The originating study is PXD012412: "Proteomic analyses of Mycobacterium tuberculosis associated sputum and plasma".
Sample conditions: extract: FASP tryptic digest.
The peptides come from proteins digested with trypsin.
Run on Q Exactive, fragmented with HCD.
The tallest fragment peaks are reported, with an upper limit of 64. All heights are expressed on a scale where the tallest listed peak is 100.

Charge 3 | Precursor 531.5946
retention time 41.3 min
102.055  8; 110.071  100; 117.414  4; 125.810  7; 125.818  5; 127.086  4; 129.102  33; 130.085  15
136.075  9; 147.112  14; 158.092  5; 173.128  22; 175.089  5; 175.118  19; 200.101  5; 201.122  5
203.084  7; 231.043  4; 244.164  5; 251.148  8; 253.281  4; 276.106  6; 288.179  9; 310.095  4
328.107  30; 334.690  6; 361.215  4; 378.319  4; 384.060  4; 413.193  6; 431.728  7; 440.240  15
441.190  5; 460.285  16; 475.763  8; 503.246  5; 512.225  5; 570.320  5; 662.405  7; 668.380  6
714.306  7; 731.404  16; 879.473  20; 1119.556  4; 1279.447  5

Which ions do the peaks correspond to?
* 110.071 = imm. H
* 158.092 = y1-NH3+
* 175.089 = int(AM-CO)
* 175.118 = y1+
* 203.084 = int(AM)
* 251.148 = int(HL)
* 310.095 = b3-H2O+
* 328.107 = b3+
* 334.690 = y6++
* 361.215 = y3+
* 413.193 = a4+
* 431.728 = y8-NH3++
* 440.240 = y8++
* 441.190 = b4+
* 460.285 = y4+
* 475.763 = y9++
* 512.225 = b5+
* 668.380 = y6+
* 714.306 = b7+
* 879.473 = y8+

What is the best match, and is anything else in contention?
SCHLAMAPNHAVVSR - secure, 99%

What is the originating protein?
Lactotransferrin (LTF, P02788, Homo sapiens), residues 607 to 621.

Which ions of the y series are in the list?
y1, y3, y4, y6, y8 and y9.

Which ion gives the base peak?
Ion imm. H is the peak at m/z 110.071: the immonium ion of histidine.